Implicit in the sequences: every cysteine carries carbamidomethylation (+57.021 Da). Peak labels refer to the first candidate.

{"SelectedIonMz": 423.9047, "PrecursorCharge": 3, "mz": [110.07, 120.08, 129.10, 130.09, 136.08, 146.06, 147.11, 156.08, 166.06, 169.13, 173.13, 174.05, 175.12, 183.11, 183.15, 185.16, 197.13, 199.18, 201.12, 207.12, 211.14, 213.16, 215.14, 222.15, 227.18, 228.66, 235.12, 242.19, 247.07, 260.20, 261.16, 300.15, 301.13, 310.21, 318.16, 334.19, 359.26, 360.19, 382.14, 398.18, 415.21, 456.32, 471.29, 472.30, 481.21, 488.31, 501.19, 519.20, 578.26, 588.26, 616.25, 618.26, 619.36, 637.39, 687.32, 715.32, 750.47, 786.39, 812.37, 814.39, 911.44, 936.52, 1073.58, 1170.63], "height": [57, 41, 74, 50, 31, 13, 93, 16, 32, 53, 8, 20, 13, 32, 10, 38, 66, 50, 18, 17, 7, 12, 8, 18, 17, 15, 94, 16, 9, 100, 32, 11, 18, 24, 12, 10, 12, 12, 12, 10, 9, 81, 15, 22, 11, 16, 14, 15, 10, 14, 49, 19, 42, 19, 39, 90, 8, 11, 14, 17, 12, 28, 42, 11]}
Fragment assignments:
* 110.07 = H immonium
* 129.10 = y(1)-H2O
* 130.09 = y(1)-NH3
* 136.08 = Y immonium
* 147.11 = y(1)
* 169.13 = a(2)
* 185.16 = internal VL-CO
* 197.13 = b(2)
* 207.12 = internal PH-CO
* 213.16 = internal VL
* 228.66 = y(4)++
* 235.12 = internal PH
* 242.19 = y(2)-H2O
* 260.20 = y(2)
* 301.13 = internal HY
* 310.21 = internal PVL
* 334.19 = b(3)
* 359.26 = y(3)
* 382.14 = internal YW[+31.9898]
* 398.18 = internal PHY
* 456.32 = y(4)
* 481.21 = internal YW[+31.9898]V
* 519.20 = internal HYW[+31.9898]
* 578.26 = internal YW[+31.9898]VP
* 616.25 = internal PHYW[+31.9898]
* 618.26 = internal HYW[+31.9898]V
* 687.32 = a(5)
* 715.32 = b(5)
* 786.39 = a(6)
* 812.37 = internal PHYW[+31.9898]VP
* 814.39 = b(6)
* 911.44 = b(7)
* 936.52 = y(7)
* 1073.58 = y(8)
* 1170.63 = y(9)
Sequences that fit:
1. VPHYW[+31.9898]VPVLK (confidence 0.45)
2. VPHYW[+31.9898]VPVIK (confidence 0.45)
I/L variants: identical fragment masses.
Precursor neutral mass: 1268.692 Da

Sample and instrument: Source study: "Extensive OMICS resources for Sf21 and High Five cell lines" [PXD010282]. Species listed for the study: Spodoptera frugiperda and Trichoplusia ni. The sample: strain: Sf21; material: cells; extract: tryptic peptides, high pH reversed-phase prefractionated; method: MaxQuant Andromeda peak list, HCD FTMS. The protease used was trypsin. Where isotope peaks gave a fragment's charge, it was converted to its singly charged m/z.